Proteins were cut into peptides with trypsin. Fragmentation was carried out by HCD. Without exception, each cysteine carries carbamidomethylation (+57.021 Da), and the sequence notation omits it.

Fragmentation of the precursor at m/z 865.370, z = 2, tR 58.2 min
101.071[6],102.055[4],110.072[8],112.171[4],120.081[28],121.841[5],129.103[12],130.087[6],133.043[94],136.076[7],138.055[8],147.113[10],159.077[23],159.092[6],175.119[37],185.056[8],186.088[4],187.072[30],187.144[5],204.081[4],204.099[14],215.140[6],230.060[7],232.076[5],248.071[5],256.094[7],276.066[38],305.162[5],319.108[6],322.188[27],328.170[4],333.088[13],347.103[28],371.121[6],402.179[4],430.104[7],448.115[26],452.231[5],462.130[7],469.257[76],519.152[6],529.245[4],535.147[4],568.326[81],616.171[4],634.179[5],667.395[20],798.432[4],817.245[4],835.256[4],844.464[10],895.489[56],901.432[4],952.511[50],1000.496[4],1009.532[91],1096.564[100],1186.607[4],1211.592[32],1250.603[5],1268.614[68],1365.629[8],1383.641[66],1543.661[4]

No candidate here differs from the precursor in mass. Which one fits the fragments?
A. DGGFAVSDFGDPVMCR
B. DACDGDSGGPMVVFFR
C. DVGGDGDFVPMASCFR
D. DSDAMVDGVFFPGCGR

Pick B, DACDGDSGGPMVVFFR. Compare the matched b and y ions: 1 for A, 20 for B, 2 for C and 1 for D.

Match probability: 0.99
Peak identities: 175.12 y1, 322.19 y2, 469.26 y3, 568.33 y4, 667.40 y5, 798.43 y6, 895.49 y7, 952.51 y8, 1009.53 y9, 1096.56 y10, 1211.59 y11, 1268.61 y12, 1383.64 y13, 1543.66 y14, 187.07 b2, 347.10 b3, 462.13 b4, 519.15 b5, 634.18 b6, 835.26 b9, 305.16 y2-NH3, 452.23 y3-NH3, 1250.60 y12-H2O, 1365.63 y13-H2O, 616.17 b6-H2O, 817.25 b9-H2O, 159.08 a2, 319.11 a3, 204.08 int(AC-CO), 232.08 int(AC), 248.07 int(CD-CO), 276.07 int(CD), 328.17 int(PMV), 333.09 int(CDG), 448.12 int(CDGD), 120.08 imm F, 133.04 imm C(cam)